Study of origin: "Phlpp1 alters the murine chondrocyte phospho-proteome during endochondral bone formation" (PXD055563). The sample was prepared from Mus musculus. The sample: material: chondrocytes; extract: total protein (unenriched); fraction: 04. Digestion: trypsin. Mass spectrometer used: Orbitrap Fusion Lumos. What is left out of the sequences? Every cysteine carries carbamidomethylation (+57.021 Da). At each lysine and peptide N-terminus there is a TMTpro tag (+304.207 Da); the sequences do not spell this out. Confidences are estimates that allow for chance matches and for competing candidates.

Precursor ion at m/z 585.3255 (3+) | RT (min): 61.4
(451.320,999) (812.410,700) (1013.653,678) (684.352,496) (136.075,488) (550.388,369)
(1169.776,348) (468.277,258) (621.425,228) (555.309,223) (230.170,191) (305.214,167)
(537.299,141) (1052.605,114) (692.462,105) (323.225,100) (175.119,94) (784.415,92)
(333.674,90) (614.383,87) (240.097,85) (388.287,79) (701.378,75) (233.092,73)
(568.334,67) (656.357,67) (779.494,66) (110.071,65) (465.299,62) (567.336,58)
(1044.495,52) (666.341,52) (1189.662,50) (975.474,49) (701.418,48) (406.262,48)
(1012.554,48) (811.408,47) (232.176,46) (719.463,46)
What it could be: {"YSEQYSAAVK": "99%"}
Modified residues: only the fixed ones
Formula: C67[13C]14H126N14[15N]4O24
Precursor error: +0.2 ppm
Share of listed intensity explained: 65%
Cleavages seen: 9 of 9
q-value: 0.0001
Fragment assignments: 451.32 (y1) | 550.39 (y2) | 621.43 (y3) | 692.46 (y4) | 779.49 (y5) | 468.28 (b1) | 555.31 (b2) | 684.35 (b3) | 812.41 (b4) | 975.47 (b5) | 1052.61 (y7-H2O) | 537.30 (b2-H2O) | 666.34 (b3-H2O) | 1044.50 (b6-H2O) | 656.36 (a3) | 784.42 (a4) | 136.08 (Y immonium) | 305.21 (intact tag)